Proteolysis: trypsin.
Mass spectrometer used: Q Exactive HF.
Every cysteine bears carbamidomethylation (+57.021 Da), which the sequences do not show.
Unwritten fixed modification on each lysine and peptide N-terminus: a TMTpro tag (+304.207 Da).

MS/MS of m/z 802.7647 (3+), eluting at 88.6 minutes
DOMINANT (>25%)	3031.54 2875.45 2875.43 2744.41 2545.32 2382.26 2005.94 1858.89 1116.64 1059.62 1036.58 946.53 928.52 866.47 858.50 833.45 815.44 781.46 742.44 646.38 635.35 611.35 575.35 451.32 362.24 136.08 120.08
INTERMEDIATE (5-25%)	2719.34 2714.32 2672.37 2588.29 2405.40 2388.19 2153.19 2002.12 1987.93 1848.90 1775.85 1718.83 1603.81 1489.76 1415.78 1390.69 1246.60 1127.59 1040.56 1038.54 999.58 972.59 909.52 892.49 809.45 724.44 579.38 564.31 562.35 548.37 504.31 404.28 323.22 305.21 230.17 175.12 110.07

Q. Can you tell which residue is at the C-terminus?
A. Lysine, K.

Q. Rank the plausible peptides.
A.
1. GW(ox)APTLIGYSMQGLCK 0.90

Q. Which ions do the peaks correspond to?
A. 136.08 = Y immonium, 305.21 = intact tag, 362.24 = b1, 451.32 = y1, 564.31 = b2, 611.35 = y2, 635.35 = b3, 724.44 = y3, 781.46 = y4, 815.44 = b5-H2O, 833.45 = b5, 892.49 = y5-NH3, 909.52 = y5, 928.52 = b6-H2O, 946.53 = b6, 1040.56 = y6, 1059.62 = b7, 1116.64 = b8, 1127.59 = y7